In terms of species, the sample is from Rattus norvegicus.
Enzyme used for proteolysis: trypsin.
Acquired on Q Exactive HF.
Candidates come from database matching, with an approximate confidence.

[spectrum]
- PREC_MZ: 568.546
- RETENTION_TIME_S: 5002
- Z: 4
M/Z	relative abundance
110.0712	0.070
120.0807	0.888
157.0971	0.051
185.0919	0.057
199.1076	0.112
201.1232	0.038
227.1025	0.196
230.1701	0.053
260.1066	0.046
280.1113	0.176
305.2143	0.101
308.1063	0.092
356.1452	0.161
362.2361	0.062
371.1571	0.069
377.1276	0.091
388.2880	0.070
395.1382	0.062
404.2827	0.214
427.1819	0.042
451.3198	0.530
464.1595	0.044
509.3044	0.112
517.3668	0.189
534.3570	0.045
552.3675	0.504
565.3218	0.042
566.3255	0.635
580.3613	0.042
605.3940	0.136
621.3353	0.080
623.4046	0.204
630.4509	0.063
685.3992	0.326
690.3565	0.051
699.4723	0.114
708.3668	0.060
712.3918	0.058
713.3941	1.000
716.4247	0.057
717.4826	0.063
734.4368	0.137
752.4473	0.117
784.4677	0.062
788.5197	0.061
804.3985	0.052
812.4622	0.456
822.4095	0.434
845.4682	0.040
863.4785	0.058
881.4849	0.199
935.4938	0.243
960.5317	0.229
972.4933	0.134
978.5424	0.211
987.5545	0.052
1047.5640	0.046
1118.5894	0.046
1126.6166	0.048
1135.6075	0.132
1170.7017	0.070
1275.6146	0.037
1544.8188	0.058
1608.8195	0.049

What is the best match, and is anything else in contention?
[TMTpro]-GFGFVC[Carbamidomethyl]FSSPEEATK[TMTpro]
Assignment confidence: 99%
Other possibilities: none in contention

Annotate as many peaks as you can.
b(4)+: 713.3941
immonium F: 120.0807
b(3)+: 566.3255
y(1)+: 451.3198
y(2)+: 552.3675
b(5)+: 812.4622
a(4)+: 685.3992
y(6)-H2O+: 960.5317
y(6)+: 978.5424
y(3)+: 623.4046
y(5)+: 881.4849
internal PE: 227.1025
internal C[Carbamidomethyl]F-CO: 280.1113
internal PEE: 356.1452
y(4)-H2O+: 734.4368
y(3)-H2O+: 605.3940
b(6)+: 972.4933
y(4)+: 752.4473
internal PE-CO: 199.1076
b(2)+: 509.3044
tag ion: 305.2143
internal C[Carbamidomethyl]F: 308.1063
internal C[Carbamidomethyl]FS-H2O: 377.1276
b(1)+: 362.2361
a(5)+: 784.4677
internal C[Carbamidomethyl]FS: 395.1382
y(5)-H2O+: 863.4785
internal SP: 185.0919
internal SP-CO: 157.0971
y(7)-H2O+: 1047.5640
internal VC[Carbamidomethyl]: 260.1066
y(2)-H2O+: 534.3570
internal PEEA: 427.1819
b(9)-H2O+: 1275.6146

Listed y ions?
y1, y2, y3, y4, y5 and y6.